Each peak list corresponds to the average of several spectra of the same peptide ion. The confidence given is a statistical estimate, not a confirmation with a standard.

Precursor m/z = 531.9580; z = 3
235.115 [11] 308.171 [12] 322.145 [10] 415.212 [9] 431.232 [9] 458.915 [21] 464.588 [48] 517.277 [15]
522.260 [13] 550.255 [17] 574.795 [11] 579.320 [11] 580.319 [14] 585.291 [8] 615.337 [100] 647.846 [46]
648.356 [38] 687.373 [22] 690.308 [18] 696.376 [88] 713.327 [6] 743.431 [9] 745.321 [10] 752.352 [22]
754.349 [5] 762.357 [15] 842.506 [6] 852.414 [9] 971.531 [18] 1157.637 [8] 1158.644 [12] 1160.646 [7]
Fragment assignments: y6 = 615.337 | y13 2+ = 696.376 | y13 3+ = 464.588 | y12 2+ = 647.846 | y12 2+ isotope = 648.356 | y13-H2O 2+ = 687.373 | b7 = 752.352 | y9 = 971.531 | int(PHSVE) = 550.255 | y6 2+ = 308.171 | int(PH) = 235.115 | y11 2+ = 579.320 | int(PHS) = 322.145 | int(SVEV) = 415.212 | y7 = 743.431 | y11 = 1157.637 | y8 = 842.506
Top candidate: TTPHSVEVKPQGVSK
Confidence: almost certain
Modified residues: none
Calculated mass: 1592.8522 Da
Bond coverage: 7 of 14
Order not fixed by the main ion series: S5-V6, P10-K15

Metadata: Material from Zea mays was analysed. Fragmentation | CID.